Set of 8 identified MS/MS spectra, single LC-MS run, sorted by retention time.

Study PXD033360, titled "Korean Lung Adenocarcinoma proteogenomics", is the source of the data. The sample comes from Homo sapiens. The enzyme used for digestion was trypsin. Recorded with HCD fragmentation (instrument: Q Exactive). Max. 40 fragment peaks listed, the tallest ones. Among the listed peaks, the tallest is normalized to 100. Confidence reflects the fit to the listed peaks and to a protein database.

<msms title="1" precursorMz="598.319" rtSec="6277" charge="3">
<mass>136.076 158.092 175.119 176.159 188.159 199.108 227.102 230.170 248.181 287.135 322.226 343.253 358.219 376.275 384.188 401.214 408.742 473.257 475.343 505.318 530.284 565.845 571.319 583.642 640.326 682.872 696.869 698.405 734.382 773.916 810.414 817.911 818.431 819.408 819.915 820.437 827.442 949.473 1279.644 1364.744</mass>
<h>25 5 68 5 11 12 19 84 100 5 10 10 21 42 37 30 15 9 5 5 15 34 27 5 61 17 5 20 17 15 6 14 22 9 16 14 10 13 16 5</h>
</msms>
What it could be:
- (tmt)-LTRDETNYGIPQ(deam)R - 0.99
Fragment annotation: 230.170 whole tag | 175.119 y1 | 640.326 b9 2+ | 384.188 y3-NH3 | 401.214 y3 | 571.319 y5 | 136.076 Imm-Y | 358.219 b4 2+ | 698.405 b4-NH3 | 227.102 internal PQ(deam) | 734.382 y6 | 1279.644 b9 | 530.284 b7 2+ | 949.473 y8 | 199.108 internal PQ(deam)-CO | 827.442 b5-NH3 | 343.253 b1 | 287.135 y2-NH3 | 696.869 b10 2+ | 158.092 y1-NH3

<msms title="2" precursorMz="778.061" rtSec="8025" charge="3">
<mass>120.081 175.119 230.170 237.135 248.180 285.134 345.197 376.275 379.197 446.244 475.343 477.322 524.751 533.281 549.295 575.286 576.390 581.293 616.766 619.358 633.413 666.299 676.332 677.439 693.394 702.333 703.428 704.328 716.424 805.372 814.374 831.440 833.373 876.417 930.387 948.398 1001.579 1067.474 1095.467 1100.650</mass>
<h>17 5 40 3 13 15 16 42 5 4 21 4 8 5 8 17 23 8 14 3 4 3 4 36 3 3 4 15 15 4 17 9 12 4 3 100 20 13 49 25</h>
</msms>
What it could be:
- (tmt)-DTEEEDFHVD(-h2o)QVTTVK(tmt) - 0.85
- none of these - 0.15
Fragment annotation: 948.398 b6 | 1095.467 b7 | 376.275 y1 | 230.170 whole tag | 677.439 y4 | 1100.650 y8 | 576.390 y3 | 475.343 y2 | 1001.579 y7 | 575.286 b3 | 120.081 Imm-F | 345.197 b1 | 285.134 internal FH | 704.328 b4 | 616.766 b8 2+ | 1067.474 a7 | 833.373 b5 | 446.244 b2 | 676.332 a4 | 805.372 a5 | 666.299 b9 2+ | 930.387 b6-H2O | 237.135 internal HV | 619.358 y9 2+

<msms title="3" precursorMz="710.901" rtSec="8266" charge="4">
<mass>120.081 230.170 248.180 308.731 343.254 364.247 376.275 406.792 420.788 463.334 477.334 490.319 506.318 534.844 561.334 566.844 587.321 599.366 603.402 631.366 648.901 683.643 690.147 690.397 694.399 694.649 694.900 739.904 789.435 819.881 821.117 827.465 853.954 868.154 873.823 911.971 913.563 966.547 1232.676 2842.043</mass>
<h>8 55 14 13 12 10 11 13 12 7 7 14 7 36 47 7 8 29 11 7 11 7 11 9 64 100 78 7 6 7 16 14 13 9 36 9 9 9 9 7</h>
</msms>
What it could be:
- (tmt)-M(ox)K(tmt)GLIDEVNQDFTNRINK(tmt) at M+2 - 0.90
Fragment annotation: 694.649 p-CH4SO 4+ isotope | 694.900 p-CH4SO 4+ 2nd isotope | 694.399 p-CH4SO 4+ | 230.170 whole tag | 561.334 y7 2+ | 490.319 y2 | 853.954 y12 2+ | 603.402 y3 | 376.275 y1 | 120.081 Imm-F | 739.904 y10 2+ | 566.844 b6 2+ | 631.366 b7 2+ | 789.435 y11 2+

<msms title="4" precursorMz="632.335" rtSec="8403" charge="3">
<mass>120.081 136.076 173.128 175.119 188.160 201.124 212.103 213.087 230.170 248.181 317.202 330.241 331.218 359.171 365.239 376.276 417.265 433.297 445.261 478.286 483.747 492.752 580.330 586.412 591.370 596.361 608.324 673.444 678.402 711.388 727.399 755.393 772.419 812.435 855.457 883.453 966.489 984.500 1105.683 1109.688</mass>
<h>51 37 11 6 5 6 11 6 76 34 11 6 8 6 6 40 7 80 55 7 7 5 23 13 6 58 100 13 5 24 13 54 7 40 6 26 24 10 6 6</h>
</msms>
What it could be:
- (tmt)-SQYFQTVTDYGK(tmt) - 0.99
Fragment annotation: 608.324 b3 | 433.297 y2 | 230.170 whole tag | 596.361 y3 | 445.261 b2 | 755.393 b4 | 120.081 Imm-F | 812.435 y5 | 376.276 y1 | 136.076 Imm-Y | 883.453 b5 | 711.388 y4 | 966.489 b6-H2O | 580.330 a3 | 727.399 a4 | 173.128 internal TV-CO | 317.202 b1 | 984.500 b6 | 417.265 a2 | 855.457 a5 | 201.124 internal TV

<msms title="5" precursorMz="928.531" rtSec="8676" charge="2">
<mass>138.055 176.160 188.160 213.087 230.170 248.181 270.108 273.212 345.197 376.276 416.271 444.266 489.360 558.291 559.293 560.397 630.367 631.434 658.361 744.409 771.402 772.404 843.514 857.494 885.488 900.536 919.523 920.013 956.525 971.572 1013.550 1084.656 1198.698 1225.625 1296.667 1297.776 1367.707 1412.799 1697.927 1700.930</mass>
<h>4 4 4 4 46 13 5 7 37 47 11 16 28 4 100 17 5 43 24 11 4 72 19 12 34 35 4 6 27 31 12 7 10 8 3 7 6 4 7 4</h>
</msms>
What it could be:
- (tmt)-DVDVNIAGPDAALK(tmt) - 0.99
Fragment annotation: 559.293 b3 | 772.404 b5 | 376.276 y1 | 230.170 whole tag | 631.434 y4 | 345.197 b1 | 900.536 y7 | 885.488 b6 | 971.572 y8 | 489.360 y2 | 956.525 b7 | 658.361 b4 | 843.514 y6 | 560.397 y3 | 444.266 b2 | 1013.550 b8 | 857.494 a6 | 744.409 a5 | 416.271 a2 | 1198.698 y10 | 1225.625 b10 | 1084.656 y9 | 1297.776 y11 | 920.013 p-NH3 2+ | 1367.707 b12 | 630.367 a4 | 270.108 internal GPD | 919.523 p-H2O 2+ | 213.087 internal PD | 1412.799 y12 | 1296.667 b11

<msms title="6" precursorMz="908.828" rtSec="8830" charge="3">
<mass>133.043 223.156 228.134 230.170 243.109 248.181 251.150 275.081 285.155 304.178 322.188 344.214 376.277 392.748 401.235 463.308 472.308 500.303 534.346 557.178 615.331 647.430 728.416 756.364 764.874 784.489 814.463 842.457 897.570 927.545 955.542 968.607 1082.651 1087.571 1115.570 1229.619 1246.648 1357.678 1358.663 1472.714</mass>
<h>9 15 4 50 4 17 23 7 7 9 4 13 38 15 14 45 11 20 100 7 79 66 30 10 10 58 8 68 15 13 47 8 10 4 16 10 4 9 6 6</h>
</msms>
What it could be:
- (tmt)-NGVDINIC(cam)NQNGLNALHLASK(tmt) at M+1 - 0.98
Fragment annotation: 534.346 y3 | 615.331 b4 | 842.457 b6 | 647.430 y4 | 784.489 y5 | 230.170 whole tag | 955.542 b7 | 463.308 y2 | 376.277 y1 | 728.416 b5 | 251.150 internal LH | 500.303 b3 | 1115.570 b8 | 223.156 y2-H2O 2+ | 392.748 y5 2+ | 897.570 y6 | 401.235 b2 | 927.545 a7 | 344.214 b1 | 472.308 a3 | 1229.619 b9 | 1082.651 y8 | 1357.678 b10 | 133.043 Imm-C(cam) | 968.607 y7 | 814.463 a6 | 275.081 internal C(cam)N | 285.155 internal NGL | 1087.571 a8 | 228.134 internal IN | 243.109 internal NQ | 322.188 internal ALH

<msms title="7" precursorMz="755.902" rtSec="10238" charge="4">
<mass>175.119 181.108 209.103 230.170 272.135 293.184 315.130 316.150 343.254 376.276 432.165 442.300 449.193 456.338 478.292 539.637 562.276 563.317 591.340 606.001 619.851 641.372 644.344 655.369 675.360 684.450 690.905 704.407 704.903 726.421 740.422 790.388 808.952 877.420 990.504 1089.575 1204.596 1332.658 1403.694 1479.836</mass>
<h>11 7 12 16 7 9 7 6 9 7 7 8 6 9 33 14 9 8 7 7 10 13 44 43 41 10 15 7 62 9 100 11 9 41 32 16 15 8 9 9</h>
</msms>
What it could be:
- (tmt)-LLIDRDPEGAVAHAQDVISDLLC(cam)NR at M+1 - 0.99
Fragment annotation: 740.422 b12 2+ | 704.903 b11 2+ | 644.344 b16 3+ | 655.369 b10 2+ | 675.360 y5 | 877.420 y7 | 478.292 b6 2+ | 990.504 y8 | 1089.575 y9 | 230.170 whole tag | 1204.596 y10 | 539.637 b13 3+ | 209.103 internal AH | 175.119 y1 | 790.388 y6 | 684.450 b4 | 619.851 b9 2+ | 343.254 b1 | 808.952 b13 2+ | 456.338 b2 | 1479.836 b12 | 562.276 y4 | 1403.694 y12 | 1332.658 y11 | 563.317 b14 3+ | 432.165 y3-NH3 | 606.001 b15 3+ | 591.340 b8 2+ | 315.130 internal AQD | 181.108 internal AH-CO | 272.135 y2-NH3 | 316.150 internal ISD | 449.193 y3

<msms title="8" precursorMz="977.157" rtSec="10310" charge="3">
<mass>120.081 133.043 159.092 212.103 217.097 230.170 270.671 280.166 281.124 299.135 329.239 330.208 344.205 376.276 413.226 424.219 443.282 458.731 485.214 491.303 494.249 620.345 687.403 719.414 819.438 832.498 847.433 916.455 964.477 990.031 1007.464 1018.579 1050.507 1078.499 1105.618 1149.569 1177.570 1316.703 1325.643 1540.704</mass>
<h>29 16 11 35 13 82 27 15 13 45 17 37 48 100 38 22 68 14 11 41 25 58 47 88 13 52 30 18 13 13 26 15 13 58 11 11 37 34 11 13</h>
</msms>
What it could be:
- (tmt)-VNPFC(cam)C(cam)AVFSEAPNSWIVEDK(tmt) at M+2 - 0.99
Fragment annotation: 376.276 y1 | 719.414 y4 | 230.170 whole tag | 443.282 b2 | 620.345 y3 | 1078.499 b7 | 832.498 y5 | 687.403 b4 | 299.135 internal PNS | 491.303 y2 | 1177.570 b8 | 212.103 internal NP | 1316.703 y9 | 847.433 b5 | 120.081 Imm-F | 1007.464 b6 | 329.239 b1 | 133.043 Imm-C(cam) | 1018.579 y6 | 281.124 internal PNS-H2O | 1540.704 b11 | 819.438 a5 | 1050.507 a7 | 1149.569 a8 | 159.092 Imm-W | 485.214 internal PNSW | 1105.618 y7